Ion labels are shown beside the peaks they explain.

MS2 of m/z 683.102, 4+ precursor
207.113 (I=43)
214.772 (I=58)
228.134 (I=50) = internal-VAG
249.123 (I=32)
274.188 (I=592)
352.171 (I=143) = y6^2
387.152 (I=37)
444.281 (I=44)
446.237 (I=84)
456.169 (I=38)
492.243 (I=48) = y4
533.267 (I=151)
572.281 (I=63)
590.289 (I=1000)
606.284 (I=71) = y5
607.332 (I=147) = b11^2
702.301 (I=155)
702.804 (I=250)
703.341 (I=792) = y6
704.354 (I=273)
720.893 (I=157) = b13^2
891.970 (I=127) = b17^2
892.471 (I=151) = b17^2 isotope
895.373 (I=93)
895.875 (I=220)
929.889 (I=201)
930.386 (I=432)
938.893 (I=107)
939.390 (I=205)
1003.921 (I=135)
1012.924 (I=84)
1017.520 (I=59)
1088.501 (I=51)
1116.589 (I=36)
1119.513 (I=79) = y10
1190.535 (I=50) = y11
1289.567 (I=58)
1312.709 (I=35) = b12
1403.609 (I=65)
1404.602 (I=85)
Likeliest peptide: IKEIRESTGAQVQVAGDMLPNSTER (0.90)
Mods: none; Elemental formula: C113H193N35O41S; Explained intensity: 28%

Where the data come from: The sample comes from Mus musculus. Recorded for this sample: material: nuclear extract; extract: GFP-trap immunoprecipitate. The proteins underwent trypsin digestion. Spectra were acquired by HCD fragmentation; the instrument was Q Exactive HF-X.